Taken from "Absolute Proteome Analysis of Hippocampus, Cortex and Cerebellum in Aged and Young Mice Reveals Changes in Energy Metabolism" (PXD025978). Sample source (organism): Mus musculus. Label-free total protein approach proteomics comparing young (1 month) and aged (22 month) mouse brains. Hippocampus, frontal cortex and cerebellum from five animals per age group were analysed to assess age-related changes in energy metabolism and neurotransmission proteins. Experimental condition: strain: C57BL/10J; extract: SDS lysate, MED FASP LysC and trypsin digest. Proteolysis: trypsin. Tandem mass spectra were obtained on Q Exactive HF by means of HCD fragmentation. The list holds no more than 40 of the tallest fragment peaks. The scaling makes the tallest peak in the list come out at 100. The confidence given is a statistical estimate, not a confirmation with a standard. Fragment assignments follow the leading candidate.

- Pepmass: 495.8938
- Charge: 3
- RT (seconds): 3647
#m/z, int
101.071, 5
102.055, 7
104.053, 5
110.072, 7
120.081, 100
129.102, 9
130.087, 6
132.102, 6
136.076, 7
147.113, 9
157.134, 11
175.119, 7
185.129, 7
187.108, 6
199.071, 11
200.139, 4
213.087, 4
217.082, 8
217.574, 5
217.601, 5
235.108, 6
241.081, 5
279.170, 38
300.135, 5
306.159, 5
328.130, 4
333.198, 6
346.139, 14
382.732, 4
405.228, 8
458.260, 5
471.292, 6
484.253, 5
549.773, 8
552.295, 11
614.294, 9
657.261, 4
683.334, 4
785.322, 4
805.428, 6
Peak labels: y1 = 175.119, y2 = 306.159, y3 = 405.228, y4 = 552.295, y5 = 683.334, y7 2+ = 484.253, y8 2+ = 549.773, y9 2+ = 614.294, b2-H2O = 241.081, b5-H2O = 657.261, b6-H2O = 785.322, a1 = 102.055, immonium Q = 101.071, immonium M = 104.053, immonium F = 120.081
What it could be:
1. EEEMRQMFVMR (0.99)
Modified residues: none
Monoisotopic mass: 1484.6574 Da
Share of listed intensity explained: 48%
Protein match: Septin-11 (Septin11, Q8C1B7)
Protein's organism: Mus musculus
Neutral mass: 1484.660 Da